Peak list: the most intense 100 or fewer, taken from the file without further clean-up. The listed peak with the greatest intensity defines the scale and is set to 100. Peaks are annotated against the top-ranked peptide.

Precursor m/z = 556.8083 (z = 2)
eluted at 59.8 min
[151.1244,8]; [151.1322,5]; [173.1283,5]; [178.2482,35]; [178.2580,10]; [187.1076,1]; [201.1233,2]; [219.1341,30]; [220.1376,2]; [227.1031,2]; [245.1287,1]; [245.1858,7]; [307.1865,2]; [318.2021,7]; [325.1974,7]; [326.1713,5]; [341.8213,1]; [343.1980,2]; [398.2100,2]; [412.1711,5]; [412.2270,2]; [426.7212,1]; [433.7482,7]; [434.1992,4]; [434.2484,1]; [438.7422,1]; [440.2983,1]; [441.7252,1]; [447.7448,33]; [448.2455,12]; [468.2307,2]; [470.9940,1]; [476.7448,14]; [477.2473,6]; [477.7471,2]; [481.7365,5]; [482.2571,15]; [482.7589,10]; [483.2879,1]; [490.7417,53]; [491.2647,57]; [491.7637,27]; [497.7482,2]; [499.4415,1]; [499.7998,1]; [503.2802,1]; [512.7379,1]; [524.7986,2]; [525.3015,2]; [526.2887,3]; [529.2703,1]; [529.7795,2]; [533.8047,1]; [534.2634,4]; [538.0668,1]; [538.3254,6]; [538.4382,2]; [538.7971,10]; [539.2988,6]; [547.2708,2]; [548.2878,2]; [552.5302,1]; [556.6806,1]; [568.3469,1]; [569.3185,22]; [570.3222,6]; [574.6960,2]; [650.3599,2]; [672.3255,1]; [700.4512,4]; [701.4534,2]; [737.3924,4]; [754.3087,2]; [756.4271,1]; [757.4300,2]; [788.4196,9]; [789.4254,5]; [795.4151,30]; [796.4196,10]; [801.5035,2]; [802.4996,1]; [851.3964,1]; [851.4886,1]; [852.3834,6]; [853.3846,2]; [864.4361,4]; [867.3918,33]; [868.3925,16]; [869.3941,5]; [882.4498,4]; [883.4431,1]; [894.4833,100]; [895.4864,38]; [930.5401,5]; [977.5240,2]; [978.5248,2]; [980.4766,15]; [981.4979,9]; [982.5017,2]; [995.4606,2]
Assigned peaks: 894.48: b8, 491.26: b9(2+), 895.49: b8 13C, 447.74: b8(2+), 795.42: b7, 219.13: y2, 491.76: b9(2+) 13C, 569.32: b5, 482.26: b9-18(2+), 448.25: b8(2+) 13C, 796.42: b7 13C, 482.76: b9-18(2+) 13C, 788.42: y7, 325.20: b3, 318.20: y3, 570.32: b5 13C, 789.43: y7 13C, 326.17: internal PEV, 526.29: y5-18, 227.10: internal PE, 307.19: b3-18, 201.12: y2-18, 398.21: b7(2+), 220.14: y2 13C, 245.13: internal PF, 438.74: b8-18(2+), 187.11: internal VS
Candidates, best first:
1. APRPFPEVSL [99%]
Modifications: none; Theoretical neutral mass: 1111.6026 Da; Error: -0.5 ppm; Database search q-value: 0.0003; From protein: WD repeat-containing protein 90 (WDR90, Q96KV7); Protein positions: 287-296; Taxon: Homo sapiens; Neutral mass: 1111.602 Da; Order not fixed by the main ion series: A1-R3, P4-F5, P6-E7

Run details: Species: Homo sapiens. Recorded for this sample: strain: JY cell line. Enzyme: none (no digestion step). Spectra were acquired by CID fragmentation.